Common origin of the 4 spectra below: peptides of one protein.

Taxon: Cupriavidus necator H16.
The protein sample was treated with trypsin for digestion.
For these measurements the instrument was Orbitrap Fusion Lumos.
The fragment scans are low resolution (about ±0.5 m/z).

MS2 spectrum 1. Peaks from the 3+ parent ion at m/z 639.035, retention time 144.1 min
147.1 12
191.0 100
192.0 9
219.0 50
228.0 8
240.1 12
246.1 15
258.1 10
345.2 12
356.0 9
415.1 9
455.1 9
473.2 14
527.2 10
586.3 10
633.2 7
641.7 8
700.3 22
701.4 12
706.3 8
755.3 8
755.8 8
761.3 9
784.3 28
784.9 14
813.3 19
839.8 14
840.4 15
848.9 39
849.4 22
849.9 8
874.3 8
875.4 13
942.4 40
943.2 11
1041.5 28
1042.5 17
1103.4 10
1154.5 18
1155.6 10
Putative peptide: AFEGVEKLVELNLQVVK (confidence 0.99)
Matched peaks: 147.1 [y1+], 191.0 [a2+], 219.0 [b2+], 246.1 [y2+], 345.2 [y3+], 455.1 [y4-H2O+], 473.2 [y4+], 586.3 [y5+], 633.2 [b6+], 641.7 [y11++], 700.3 [y6+], 701.4 [y6+ isotope], 706.3 [y12++], 755.8 [y13++], 761.3 [b7+], 784.3 [y14++], 813.3 [y7+], 840.4 [y15-NH3++ or y15-H2O++], 848.9 [y15++], 874.3 [b8+], 942.4 [y8+], 1041.5 [y9+], 1042.5 [y9+ isotope], 1154.5 [y10+], 1155.6 [y10+ isotope]

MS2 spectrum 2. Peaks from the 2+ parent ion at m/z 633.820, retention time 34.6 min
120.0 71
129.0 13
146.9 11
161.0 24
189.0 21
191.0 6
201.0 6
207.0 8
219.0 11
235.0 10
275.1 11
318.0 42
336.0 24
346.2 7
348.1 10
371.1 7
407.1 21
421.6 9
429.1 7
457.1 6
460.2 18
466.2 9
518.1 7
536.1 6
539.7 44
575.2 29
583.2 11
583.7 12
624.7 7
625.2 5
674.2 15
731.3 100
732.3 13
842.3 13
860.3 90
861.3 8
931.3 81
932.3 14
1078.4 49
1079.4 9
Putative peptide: TSFAEGVDNAKK (confidence 0.99)
Matched peaks: 120.0 [imm F], 129.0 [y1-H2O+], 146.9 [y1+], 161.0 [a2+], 189.0 [b2+], 275.1 [y2+], 318.0 [b3-H2O+], 336.0 [b3+], 346.2 [y3+], 407.1 [b4+], 421.6 [y8-H2O++], 457.1 [y9-H2O++], 460.2 [y4+], 466.2 [y9++], 518.1 [b5-H2O+], 536.1 [b5+], 539.7 [y10++], 575.2 [y5+], 583.7 [y11++], 624.7 [prec-H2O++], 674.2 [y6+ or b7-H2O+], 731.3 [y7+], 732.3 [y7+ isotope], 842.3 [y8-H2O+], 860.3 [y8+], 861.3 [y8+ isotope], 931.3 [y9+], 932.3 [y9+ isotope], 1078.4 [y10+], 1079.4 [y10+ isotope]

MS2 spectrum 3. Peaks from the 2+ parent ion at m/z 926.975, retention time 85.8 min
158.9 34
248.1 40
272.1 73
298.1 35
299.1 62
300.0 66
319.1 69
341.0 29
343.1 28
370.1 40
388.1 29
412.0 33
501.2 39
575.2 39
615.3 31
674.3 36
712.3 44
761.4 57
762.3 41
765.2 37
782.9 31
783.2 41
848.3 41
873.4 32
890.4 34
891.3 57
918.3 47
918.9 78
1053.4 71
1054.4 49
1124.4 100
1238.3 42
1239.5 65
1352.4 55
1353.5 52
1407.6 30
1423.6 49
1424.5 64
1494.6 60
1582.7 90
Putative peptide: SAISAANNAYESVQKATK (confidence 0.99)
Matched peaks: 158.9 [b2+], 248.1 [y2+], 272.1 [b3+], 319.1 [y3+], 341.0 [b4-H2O+], 412.0 [b5-H2O+], 501.2 [b6+], 575.2 [y5+], 615.3 [b7+], 674.3 [y6+], 712.3 [y13++ or b8-NH3+], 761.4 [y7+], 848.3 [y16++], 890.4 [y8+], 918.9 [prec-NH3++], 1053.4 [y9+], 1054.4 [y9+ isotope], 1124.4 [y10+], 1238.3 [y11+], 1352.4 [y12+], 1353.5 [y12+ isotope], 1423.6 [y13+], 1494.6 [y14+]

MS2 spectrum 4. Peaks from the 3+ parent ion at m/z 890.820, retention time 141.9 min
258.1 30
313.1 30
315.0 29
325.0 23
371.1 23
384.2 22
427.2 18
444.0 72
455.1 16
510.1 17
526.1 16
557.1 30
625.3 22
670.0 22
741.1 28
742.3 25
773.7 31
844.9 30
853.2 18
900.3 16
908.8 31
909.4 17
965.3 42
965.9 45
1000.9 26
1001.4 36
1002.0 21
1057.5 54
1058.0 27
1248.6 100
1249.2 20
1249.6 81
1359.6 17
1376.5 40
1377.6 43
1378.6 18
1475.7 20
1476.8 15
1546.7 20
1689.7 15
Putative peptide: DAQELLAIQAAAVQPVAEKTLAYTR (confidence 0.99)
Matched peaks: 258.1 [y2-H2O+], 315.0 [b3+], 371.1 [b7++], 444.0 [b4+], 510.1 [y4+], 557.1 [b5+], 625.3 [y11++], 773.7 [y14++], 844.9 [y16++], 908.8 [y17++], 965.9 [y18++], 1001.4 [y19++], 1057.5 [y20++], 1248.6 [y11+], 1249.2 [b24++], 1359.6 [y12-NH3+], 1376.5 [y12+], 1475.7 [y13+], 1476.8 [y13+ isotope], 1546.7 [y14+], 1689.7 [b17+]

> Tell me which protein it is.
Phasin (phaP1, Q0KBV4).

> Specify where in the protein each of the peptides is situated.
AFEGVEKLVELNLQVVK (26-42), TSFAEGVDNAKK (43-54), DAQELLAIQAAAVQPVAEKTLAYTR (60-84), SAISAANNAYESVQKATK (136-153).

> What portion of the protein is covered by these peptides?
They account for 72 of the protein's 192 residues (38%).